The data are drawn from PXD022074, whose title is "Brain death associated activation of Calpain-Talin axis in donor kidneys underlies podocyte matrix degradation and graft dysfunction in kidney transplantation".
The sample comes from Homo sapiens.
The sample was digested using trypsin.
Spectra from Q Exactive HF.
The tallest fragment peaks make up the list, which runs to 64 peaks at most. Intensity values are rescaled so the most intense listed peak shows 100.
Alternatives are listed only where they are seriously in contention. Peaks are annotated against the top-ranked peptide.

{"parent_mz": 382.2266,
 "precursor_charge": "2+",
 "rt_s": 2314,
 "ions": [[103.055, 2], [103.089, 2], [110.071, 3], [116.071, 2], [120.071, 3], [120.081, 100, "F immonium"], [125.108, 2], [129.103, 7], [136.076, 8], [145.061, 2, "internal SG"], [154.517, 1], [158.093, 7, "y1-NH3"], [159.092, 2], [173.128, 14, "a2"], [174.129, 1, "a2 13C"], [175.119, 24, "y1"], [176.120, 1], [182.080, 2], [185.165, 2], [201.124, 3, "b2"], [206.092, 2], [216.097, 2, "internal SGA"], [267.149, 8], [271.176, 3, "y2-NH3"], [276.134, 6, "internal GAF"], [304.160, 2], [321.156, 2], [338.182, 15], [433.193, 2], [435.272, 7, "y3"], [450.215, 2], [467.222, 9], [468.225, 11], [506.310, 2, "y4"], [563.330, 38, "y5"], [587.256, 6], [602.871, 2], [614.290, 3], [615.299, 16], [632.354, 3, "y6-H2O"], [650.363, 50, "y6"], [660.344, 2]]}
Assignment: LSGAFLR
Reliability: firm, 99%
Mods: none | Theoretical neutral mass: 762.4388 Da | Mass error: -0.2 ppm | Matched intensity: 69% | Bonds covered: 5 of 6 | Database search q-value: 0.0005 | From protein: Hydroxyproline dehydrogenase (PRODH2, Q9UF12) | Organism: Homo sapiens | Neutral mass: 762.439 Da